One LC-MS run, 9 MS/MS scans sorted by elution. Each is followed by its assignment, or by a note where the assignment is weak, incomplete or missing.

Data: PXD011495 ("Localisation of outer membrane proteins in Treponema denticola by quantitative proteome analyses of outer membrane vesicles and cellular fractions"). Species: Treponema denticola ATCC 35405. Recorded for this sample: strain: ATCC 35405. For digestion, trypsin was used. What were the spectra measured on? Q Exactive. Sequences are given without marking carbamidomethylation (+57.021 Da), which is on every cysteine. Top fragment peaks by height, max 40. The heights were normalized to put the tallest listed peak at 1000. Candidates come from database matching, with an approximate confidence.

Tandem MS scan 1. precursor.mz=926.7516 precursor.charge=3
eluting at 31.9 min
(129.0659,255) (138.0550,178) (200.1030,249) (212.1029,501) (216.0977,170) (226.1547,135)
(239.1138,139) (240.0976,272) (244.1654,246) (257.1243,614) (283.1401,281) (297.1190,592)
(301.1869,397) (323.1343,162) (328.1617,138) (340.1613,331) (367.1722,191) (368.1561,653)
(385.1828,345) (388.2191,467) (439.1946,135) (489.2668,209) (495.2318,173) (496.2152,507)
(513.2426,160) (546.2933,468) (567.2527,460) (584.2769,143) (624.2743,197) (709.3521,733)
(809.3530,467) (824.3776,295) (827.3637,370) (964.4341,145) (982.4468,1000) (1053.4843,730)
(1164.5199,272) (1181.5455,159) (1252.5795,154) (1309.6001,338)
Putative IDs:
1. QQGAQAGADPNAGSSQGAQAGTDYGTSGPK selected as M+1 - 98%
Chemical formula: C111H173N37O47; Protein's organism: Treponema denticola; Measured neutral mass: 2777.233 Da (M+1 peak)
Matched peaks:
(129.0659,255)[internal-GA] (138.0550,178)[?] (200.1030,249)[internal-AQ] (212.1029,501)[internal-PN] (216.0977,170)[internal-SQ] (226.1547,135)[y2-H2O]
(239.1138,139)[b2-H2O] (240.0976,272)[b2-NH3] (244.1654,246)[y2] (257.1243,614)[b2] (283.1401,281)[internal-PNA] (297.1190,592)[b3-NH3]
(301.1869,397)[y3] (323.1343,162)[?] (328.1617,138)[internal-GAQA] (340.1613,331)[internal-PNAG] (367.1722,191)[b4-H2O] (368.1561,653)[b4-NH3]
(385.1828,345)[b4] (388.2191,467)[y4] (439.1946,135)[?] (489.2668,209)[y5] (495.2318,173)[b5-H2O] (496.2152,507)[b5-NH3]
(513.2426,160)[b5] (546.2933,468)[y6] (567.2527,460)[b6-NH3] (584.2769,143)[b6] (624.2743,197)[b7-NH3] (709.3521,733)[y7]
(809.3530,467)[b9-H2O] (824.3776,295)[y8] (827.3637,370)[b9] (964.4341,145)[y10-H2O] (982.4468,1000)[y10] (1053.4843,730)[y11]
(1164.5199,272)[y12-NH3] (1181.5455,159)[y12] (1252.5795,154)[y13] (1309.6001,338)[y14]

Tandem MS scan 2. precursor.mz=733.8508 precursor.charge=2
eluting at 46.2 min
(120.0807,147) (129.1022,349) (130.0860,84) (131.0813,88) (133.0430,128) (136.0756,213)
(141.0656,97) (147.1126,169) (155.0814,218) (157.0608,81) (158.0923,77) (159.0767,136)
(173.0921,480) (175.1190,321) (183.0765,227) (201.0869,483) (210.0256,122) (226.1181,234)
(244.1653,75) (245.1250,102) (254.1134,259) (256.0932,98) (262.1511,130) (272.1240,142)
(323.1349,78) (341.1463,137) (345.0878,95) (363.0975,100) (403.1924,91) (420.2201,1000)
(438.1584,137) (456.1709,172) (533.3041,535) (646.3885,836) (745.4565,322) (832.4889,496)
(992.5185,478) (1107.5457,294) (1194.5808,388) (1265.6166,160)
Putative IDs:
1. EAASDCSVLIGTSR selected as M+1 - 99%
Chemical formula: C58H100N18O24S; Protein's organism: Treponema denticola; Measured neutral mass: 1465.687 Da (M+1 peak)
Matched peaks:
(120.0807,147)[?] (129.1022,349)[?] (130.0860,84)[?] (131.0813,88)[internal-AS-CO] (133.0430,128)[imm(C(cam))] (136.0756,213)[?]
(141.0656,97)[internal-AS-H2O] (147.1126,169)[?] (155.0814,218)[?] (157.0608,81)[?] (158.0923,77)[y1-NH3] (159.0767,136)[internal-AS]
(173.0921,480)[a2] (175.1190,321)[y1] (183.0765,227)[b2-H2O] (201.0869,483)[b2] (210.0256,122)[?] (226.1181,234)[?]
(244.1653,75)[?] (245.1250,102)[y2-NH3] (254.1134,259)[b3-H2O] (256.0932,98)[?] (262.1511,130)[y2] (272.1240,142)[b3]
(323.1349,78)[?] (341.1463,137)[b4-H2O] (345.0878,95)[internal-SDC-H2O] (363.0975,100)[internal-SDC] (403.1924,91)[y4-NH3] (420.2201,1000)[y4]
(438.1584,137)[?] (456.1709,172)[b5-H2O] (533.3041,535)[y5] (646.3885,836)[y6] (745.4565,322)[y7] (832.4889,496)[y8]
(992.5185,478)[y9] (1107.5457,294)[y10] (1194.5808,388)[y11] (1265.6166,160)[y12]

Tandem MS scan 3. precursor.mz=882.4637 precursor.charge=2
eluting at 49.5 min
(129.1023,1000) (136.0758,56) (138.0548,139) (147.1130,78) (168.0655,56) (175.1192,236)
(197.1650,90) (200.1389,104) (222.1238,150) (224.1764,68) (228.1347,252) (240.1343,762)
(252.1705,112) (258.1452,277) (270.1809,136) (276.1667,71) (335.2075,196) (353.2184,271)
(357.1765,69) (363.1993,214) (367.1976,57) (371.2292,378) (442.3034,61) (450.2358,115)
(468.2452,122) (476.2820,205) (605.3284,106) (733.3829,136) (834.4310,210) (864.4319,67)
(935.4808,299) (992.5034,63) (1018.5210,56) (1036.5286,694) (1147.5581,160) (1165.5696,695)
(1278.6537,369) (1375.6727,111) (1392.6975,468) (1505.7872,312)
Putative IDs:
1. EKLNLETTTQEISTR selected as M+1 - 99%
Chemical formula: C73H127N21O29; Protein's organism: Treponema denticola; Measured neutral mass: 1762.913 Da (M+1 peak)
Matched peaks:
(129.1023,1000)[?] (136.0758,56)[?] (138.0548,139)[?] (147.1130,78)[?] (168.0655,56)[?] (175.1192,236)[y1]
(197.1650,90)[?] (200.1389,104)[internal-LN-CO] (222.1238,150)[?] (224.1764,68)[?] (228.1347,252)[internal-LN] (240.1343,762)[b2-H2O]
(252.1705,112)[?] (258.1452,277)[b2] (270.1809,136)[?] (276.1667,71)[y2] (335.2075,196)[?] (353.2184,271)[b3-H2O]
(357.1765,69)[internal-NLE] (363.1993,214)[y3] (367.1976,57)[?] (371.2292,378)[b3] (442.3034,61)[?] (450.2358,115)[?]
(468.2452,122)[y8 2+] (476.2820,205)[y4] (605.3284,106)[y5] (733.3829,136)[y6] (834.4310,210)[y7] (864.4319,67)[?]
(935.4808,299)[y8] (992.5034,63)[?] (1018.5210,56)[y9-H2O] (1036.5286,694)[y9] (1147.5581,160)[y10-H2O] (1165.5696,695)[y10]
(1278.6537,369)[y11] (1375.6727,111)[y12-NH3] (1392.6975,468)[y12] (1505.7872,312)[y13]

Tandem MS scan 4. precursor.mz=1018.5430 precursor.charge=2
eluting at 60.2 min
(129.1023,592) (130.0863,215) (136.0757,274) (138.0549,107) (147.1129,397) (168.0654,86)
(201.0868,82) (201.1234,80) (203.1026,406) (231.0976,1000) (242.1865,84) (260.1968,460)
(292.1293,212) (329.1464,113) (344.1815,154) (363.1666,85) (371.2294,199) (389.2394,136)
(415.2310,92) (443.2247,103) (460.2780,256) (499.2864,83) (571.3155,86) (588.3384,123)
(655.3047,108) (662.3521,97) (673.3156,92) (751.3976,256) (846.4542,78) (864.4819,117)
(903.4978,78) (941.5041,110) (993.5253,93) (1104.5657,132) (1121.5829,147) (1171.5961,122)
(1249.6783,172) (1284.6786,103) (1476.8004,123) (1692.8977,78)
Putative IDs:
1. TELSGAGGIKQEIYQAELK selected as M+1 - 99%
Chemical formula: C89H147N23O31; Measured neutral mass: 2035.071 Da (M+1 peak)
Matched peaks:
(129.1023,592)[y1-H2O] (130.0863,215)[y1-NH3] (136.0757,274)[imm(Y)] (138.0549,107)[?] (147.1129,397)[y1] (168.0654,86)[?]
(201.0868,82)[internal-AE] (201.1234,80)[internal-LS] (203.1026,406)[a2] (231.0976,1000)[b2] (242.1865,84)[y2-H2O] (260.1968,460)[y2]
(292.1293,212)[internal-YQ] (329.1464,113)[internal-QAE] (344.1815,154)[b3] (363.1666,85)[internal-YQA] (371.2294,199)[y3-H2O] (389.2394,136)[y3]
(415.2310,92)[?] (443.2247,103)[?] (460.2780,256)[y4] (499.2864,83)[internal-IKQE] (571.3155,86)[?] (588.3384,123)[y5]
(655.3047,108)[b8-H2O] (662.3521,97)[?] (673.3156,92)[b8] (751.3976,256)[y6] (846.4542,78)[y16 2+] (864.4819,117)[y7]
(903.4978,78)[?] (941.5041,110)[?] (993.5253,93)[y8] (1104.5657,132)[y9-NH3] (1121.5829,147)[y9] (1171.5961,122)[b12]
(1249.6783,172)[y10] (1284.6786,103)[b13] (1476.8004,123)[y13] (1692.8977,78)[?]

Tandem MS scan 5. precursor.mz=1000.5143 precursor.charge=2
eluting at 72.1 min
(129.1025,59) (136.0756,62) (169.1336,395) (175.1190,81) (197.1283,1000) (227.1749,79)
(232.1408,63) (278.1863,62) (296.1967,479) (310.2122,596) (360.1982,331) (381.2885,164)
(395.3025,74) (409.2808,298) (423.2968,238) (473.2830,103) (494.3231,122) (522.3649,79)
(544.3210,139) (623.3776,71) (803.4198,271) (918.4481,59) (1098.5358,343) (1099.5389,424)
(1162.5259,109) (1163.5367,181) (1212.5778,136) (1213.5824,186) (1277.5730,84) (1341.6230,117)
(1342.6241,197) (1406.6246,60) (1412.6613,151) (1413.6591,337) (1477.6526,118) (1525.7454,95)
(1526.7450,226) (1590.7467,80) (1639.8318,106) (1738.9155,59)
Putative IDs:
1. VPVILAEN(deam)PM(ox)DCVAIGAGR selected as M+1 - 80%
2. VPVILAENPM(ox)DCVAIGAGR selected as M+2 - 10%
Either deamidation, or the instrument picked a heavier isotope.
Protein's organism: Treponema denticola; Measured neutral mass: 1999.014 Da (M+1 peak)
Matched peaks, assuming the first:
(129.1025,59)[?] (136.0756,62)[?] (169.1336,395)[a2] (175.1190,81)[y1] (197.1283,1000)[b2] (227.1749,79)[internal-IL]
(232.1408,63)[y2] (278.1863,62)[b3-H2O] (296.1967,479)[b3] (310.2122,596)[internal-PVI] (360.1982,331)[y4] (381.2885,164)[a4]
(395.3025,74)[?] (409.2808,298)[b4] (423.2968,238)[internal-PVIL] (473.2830,103)[y5] (494.3231,122)[?] (522.3649,79)[b5]
(544.3210,139)[y6] (623.3776,71)[internal-PVILAE] (803.4198,271)[y8] (918.4481,59)[y9] (1098.5358,343)[y11-CH4SO] (1099.5389,424)[y11-CH4SO iso1]
(1162.5259,109)[y11] (1163.5367,181)[y11 iso1] (1212.5778,136)[?] (1213.5824,186)[?] (1277.5730,84)[y12] (1341.6230,117)[?]
(1342.6241,197)[?] (1406.6246,60)[?] (1412.6613,151)[?] (1413.6591,337)[?] (1477.6526,118)[y14] (1525.7454,95)[?]
(1526.7450,226)[?] (1590.7467,80)[?] (1639.8318,106)[?] (1738.9155,59)[?]

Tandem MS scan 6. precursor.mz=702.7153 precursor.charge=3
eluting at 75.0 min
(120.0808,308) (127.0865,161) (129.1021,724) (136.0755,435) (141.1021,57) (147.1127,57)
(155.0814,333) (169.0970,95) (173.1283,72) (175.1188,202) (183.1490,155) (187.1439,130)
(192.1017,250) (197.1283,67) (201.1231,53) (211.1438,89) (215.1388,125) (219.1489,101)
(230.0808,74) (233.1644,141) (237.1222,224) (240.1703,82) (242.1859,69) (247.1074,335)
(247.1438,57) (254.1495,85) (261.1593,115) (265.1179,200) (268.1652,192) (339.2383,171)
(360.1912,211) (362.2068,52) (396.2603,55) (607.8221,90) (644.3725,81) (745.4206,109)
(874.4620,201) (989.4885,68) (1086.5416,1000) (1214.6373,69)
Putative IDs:
1. YTIFVGPLKPDETGAVLER selected as M+1 - 90%
Chemical formula: C97H153N23O29; Protein's organism: Treponema denticola; Measured neutral mass: 2105.124 Da (M+1 peak)
Matched peaks:
(120.0808,308)[imm(F)] (127.0865,161)[internal-GP-CO] (129.1021,724)[?] (136.0755,435)[imm(Y)] (141.1021,57)[?] (147.1127,57)[?]
(155.0814,333)[internal-GP] (169.0970,95)[?] (173.1283,72)[?] (175.1188,202)[y1] (183.1490,155)[internal-PL-CO] (187.1439,130)[internal-TI-CO]
(192.1017,250)[?] (197.1283,67)[internal-TI-H2O] (201.1231,53)[?] (211.1438,89)[internal-PL] (215.1388,125)[internal-TI] (219.1489,101)[internal-FV-CO]
(230.0808,74)[?] (233.1644,141)[internal-IF-CO] (237.1222,224)[a2] (240.1703,82)[?] (242.1859,69)[internal-LK] (247.1074,335)[b2-H2O]
(247.1438,57)[internal-FV] (254.1495,85)[internal-VGP] (261.1593,115)[internal-IF] (265.1179,200)[b2] (268.1652,192)[internal-GPL] (339.2383,171)[internal-PLK]
(360.1912,211)[b3-H2O] (362.2068,52)[internal-TIF] (396.2603,55)[internal-GPLK] (607.8221,90)[y11 2+] (644.3725,81)[y6] (745.4206,109)[y7]
(874.4620,201)[y8] (989.4885,68)[y9] (1086.5416,1000)[y10] (1214.6373,69)[y11]

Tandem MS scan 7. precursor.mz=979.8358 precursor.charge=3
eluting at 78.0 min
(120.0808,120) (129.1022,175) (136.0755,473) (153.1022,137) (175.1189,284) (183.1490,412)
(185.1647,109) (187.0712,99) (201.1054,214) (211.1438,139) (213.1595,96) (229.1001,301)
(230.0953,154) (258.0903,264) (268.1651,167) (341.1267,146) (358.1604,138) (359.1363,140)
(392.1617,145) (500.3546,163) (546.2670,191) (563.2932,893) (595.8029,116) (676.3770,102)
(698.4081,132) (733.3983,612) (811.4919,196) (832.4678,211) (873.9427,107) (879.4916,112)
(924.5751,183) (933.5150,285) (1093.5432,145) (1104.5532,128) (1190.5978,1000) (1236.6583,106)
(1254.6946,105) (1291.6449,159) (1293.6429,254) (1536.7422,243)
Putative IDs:
1. KLVDELLLGEGSPMYTPCTVGLPGAYR selected as M+1 - 99%
Chemical formula: C131H210N32O40S2; Protein's organism: Treponema denticola; Measured neutral mass: 2936.486 Da (M+1 peak)
Matched peaks:
(120.0808,120)[?] (129.1022,175)[?] (136.0755,473)[imm(Y)] (153.1022,137)[?] (175.1189,284)[y1] (183.1490,412)[internal-LP-CO]
(185.1647,109)[internal-LV-CO] (187.0712,99)[internal-GE] (201.1054,214)[internal-PM-CO] (211.1438,139)[internal-LP] (213.1595,96)[internal-LV] (229.1001,301)[internal-PM]
(230.0953,154)[internal-PC-CO] (258.0903,264)[internal-PC] (268.1651,167)[internal-GLP] (341.1267,146)[internal-TPC-H2O] (358.1604,138)[internal-DEL] (359.1363,140)[internal-TPC]
(392.1617,145)[internal-PMY] (500.3546,163)[?] (546.2670,191)[y5-NH3] (563.2932,893)[y5] (595.8029,116)[y11 2+] (676.3770,102)[y6]
(698.4081,132)[b6] (733.3983,612)[y7] (811.4919,196)[b7] (832.4678,211)[y8] (873.9427,107)[?] (879.4916,112)[?]
(924.5751,183)[b8] (933.5150,285)[y9] (1093.5432,145)[y10] (1104.5532,128)[?] (1190.5978,1000)[y11] (1236.6583,106)[?]
(1254.6946,105)[b12] (1291.6449,159)[y12] (1293.6429,254)[?] (1536.7422,243)[?]

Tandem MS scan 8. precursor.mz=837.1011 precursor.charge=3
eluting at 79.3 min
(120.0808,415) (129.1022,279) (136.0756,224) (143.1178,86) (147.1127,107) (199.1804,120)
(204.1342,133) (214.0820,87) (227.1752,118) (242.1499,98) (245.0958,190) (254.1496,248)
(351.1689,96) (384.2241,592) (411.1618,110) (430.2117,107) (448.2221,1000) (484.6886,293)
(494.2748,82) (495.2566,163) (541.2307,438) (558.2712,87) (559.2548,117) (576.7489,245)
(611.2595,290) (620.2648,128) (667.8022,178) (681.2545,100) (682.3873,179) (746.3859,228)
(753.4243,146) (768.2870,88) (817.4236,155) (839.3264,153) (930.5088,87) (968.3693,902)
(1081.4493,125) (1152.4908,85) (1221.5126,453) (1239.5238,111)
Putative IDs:
1. HNNAEDSAEIASILLLAGIQPM(ox)GK selected as M+1 - 98%
Chemical formula: C107H178N30O37S; Protein's organism: Treponema denticola; Measured neutral mass: 2508.281 Da (M+1 peak)
Matched peaks:
(120.0808,415)[?] (129.1022,279)[y1-H2O] (136.0756,224)[?] (143.1178,86)[?] (147.1127,107)[y1] (199.1804,120)[internal-IL-CO]
(204.1342,133)[y2] (214.0820,87)[?] (227.1752,118)[internal-IL] (242.1499,98)[internal-IQ] (245.0958,190)[internal-PM(ox)] (254.1496,248)[?]
(351.1689,96)[y3] (384.2241,592)[y4-CH4SO] (411.1618,110)[b8-H2O 2+] (430.2117,107)[y4-H2O] (448.2221,1000)[y4] (484.6886,293)[b9 2+]
(494.2748,82)[?] (495.2566,163)[?] (541.2307,438)[b10 2+] (558.2712,87)[?] (559.2548,117)[y5-NH3] (576.7489,245)[b11 2+]
(611.2595,290)[b12-H2O 2+] (620.2648,128)[b12 2+] (667.8022,178)[b13-H2O 2+] (681.2545,100)[b6] (682.3873,179)[y7-CH4SO] (746.3859,228)[y7]
(753.4243,146)[y8-CH4SO] (768.2870,88)[b7] (817.4236,155)[y8] (839.3264,153)[b8] (930.5088,87)[y9] (968.3693,902)[b9]
(1081.4493,125)[b10] (1152.4908,85)[b11] (1221.5126,453)[b12-H2O] (1239.5238,111)[b12]

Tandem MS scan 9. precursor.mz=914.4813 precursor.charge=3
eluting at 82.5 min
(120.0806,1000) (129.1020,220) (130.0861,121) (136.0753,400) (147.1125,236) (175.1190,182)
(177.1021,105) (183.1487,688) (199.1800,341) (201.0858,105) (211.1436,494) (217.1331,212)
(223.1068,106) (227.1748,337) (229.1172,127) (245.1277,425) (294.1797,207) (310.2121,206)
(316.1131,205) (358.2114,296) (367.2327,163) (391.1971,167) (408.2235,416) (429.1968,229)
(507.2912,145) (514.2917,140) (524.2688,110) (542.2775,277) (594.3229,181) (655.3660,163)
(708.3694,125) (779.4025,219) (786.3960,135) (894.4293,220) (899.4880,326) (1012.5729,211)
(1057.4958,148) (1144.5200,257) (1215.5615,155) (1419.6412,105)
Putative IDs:
1. ILAEDLPFIPIVGFASYDANSVNFK selected as M+1 - 99%
Chemical formula: C130H194N28O37; Protein's organism: Treponema denticola; Measured neutral mass: 2740.422 Da (M+1 peak)
Matched peaks:
(120.0806,1000)[imm(F)] (129.1020,220)[y1-H2O] (130.0861,121)[y1-NH3] (136.0753,400)[imm(Y)] (147.1125,236)[y1] (175.1190,182)[?]
(177.1021,105)[?] (183.1487,688)[internal-LP-CO] (199.1800,341)[a2] (201.0858,105)[internal-AE] (211.1436,494)[internal-LP] (217.1331,212)[internal-PF-CO]
(223.1068,106)[?] (227.1748,337)[b2] (229.1172,127)[internal-DL] (245.1277,425)[internal-PF] (294.1797,207)[y2] (310.2121,206)[internal-PIV]
(316.1131,205)[internal-AED] (358.2114,296)[internal-LPF] (367.2327,163)[internal-PIVG] (391.1971,167)[y3-NH3] (408.2235,416)[y3] (429.1968,229)[internal-LAED]
(507.2912,145)[y4] (514.2917,140)[?] (524.2688,110)[b5-H2O] (542.2775,277)[b5] (594.3229,181)[y5] (655.3660,163)[b6]
(708.3694,125)[y6] (779.4025,219)[y7] (786.3960,135)[?] (894.4293,220)[y8] (899.4880,326)[b8] (1012.5729,211)[b9]
(1057.4958,148)[y9] (1144.5200,257)[y10] (1215.5615,155)[y11] (1419.6412,105)[y13]